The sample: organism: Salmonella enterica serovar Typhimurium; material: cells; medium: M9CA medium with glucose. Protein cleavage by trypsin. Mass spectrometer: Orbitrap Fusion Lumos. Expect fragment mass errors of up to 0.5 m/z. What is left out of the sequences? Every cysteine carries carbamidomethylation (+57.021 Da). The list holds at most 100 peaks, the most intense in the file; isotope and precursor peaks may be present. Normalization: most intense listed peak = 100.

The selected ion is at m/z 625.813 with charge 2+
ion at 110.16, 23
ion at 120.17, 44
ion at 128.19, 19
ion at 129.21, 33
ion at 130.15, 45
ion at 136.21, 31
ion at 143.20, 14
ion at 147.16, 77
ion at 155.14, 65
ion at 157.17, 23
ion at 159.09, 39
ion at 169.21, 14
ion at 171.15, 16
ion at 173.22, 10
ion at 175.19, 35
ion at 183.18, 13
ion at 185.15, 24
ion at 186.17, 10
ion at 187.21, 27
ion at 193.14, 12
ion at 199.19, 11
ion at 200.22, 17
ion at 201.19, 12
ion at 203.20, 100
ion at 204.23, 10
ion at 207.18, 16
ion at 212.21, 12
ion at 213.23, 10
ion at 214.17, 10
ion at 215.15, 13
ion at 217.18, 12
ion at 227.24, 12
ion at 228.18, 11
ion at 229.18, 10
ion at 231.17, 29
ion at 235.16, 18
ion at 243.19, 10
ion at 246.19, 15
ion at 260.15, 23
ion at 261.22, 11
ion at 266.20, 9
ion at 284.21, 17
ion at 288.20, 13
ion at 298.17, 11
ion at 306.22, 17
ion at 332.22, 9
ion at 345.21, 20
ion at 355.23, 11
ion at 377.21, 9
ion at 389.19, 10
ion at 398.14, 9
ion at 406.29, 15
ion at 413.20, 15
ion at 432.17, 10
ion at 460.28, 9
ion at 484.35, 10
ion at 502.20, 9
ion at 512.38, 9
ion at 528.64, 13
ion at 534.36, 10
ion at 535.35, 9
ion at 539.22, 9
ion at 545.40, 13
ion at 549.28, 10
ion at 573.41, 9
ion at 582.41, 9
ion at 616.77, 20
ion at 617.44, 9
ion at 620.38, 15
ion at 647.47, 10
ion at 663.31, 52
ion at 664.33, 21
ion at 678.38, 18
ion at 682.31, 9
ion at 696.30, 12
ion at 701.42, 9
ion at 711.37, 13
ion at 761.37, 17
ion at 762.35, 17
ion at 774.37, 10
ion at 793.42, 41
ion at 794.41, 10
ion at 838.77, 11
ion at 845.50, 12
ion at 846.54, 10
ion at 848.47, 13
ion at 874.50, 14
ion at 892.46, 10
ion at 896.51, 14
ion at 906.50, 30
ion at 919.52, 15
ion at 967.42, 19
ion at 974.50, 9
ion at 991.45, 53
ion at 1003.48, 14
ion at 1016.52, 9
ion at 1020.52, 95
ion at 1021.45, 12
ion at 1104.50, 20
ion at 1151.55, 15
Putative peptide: VMNLDRFDLQ
Probability: 99%
Formula: C54H87N15O17S
Explained intensity: 35%
Bonds covered: 7 of 9
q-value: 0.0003
Order not shown by the fragments: R6-D8
What each peak is:
| m/z | ion |
|---|---|
| 147.16 | y1 |
| 260.15 | y2 |
| 678.38 | y5 |
| 793.42 | y6 |
| 906.50 | y7 |
| 1020.52 | y8 |
| 1151.55 | y9 |
| 231.17 | b2 |
| 345.21 | b3 |
| 991.45 | b8 |
| 1104.50 | b9 |
| 243.19 | y2-NH3 |
| 1003.48 | y8-NH3 |
| 711.37 | b6-H2O |
| 974.50 | b8-NH3 |
| 203.20 | a2 |
| 616.77 | prec-H2O^2 |
| 120.17 | Imm-F |
| 794.41 | y6 13C |
| 1021.45 | y8 13C |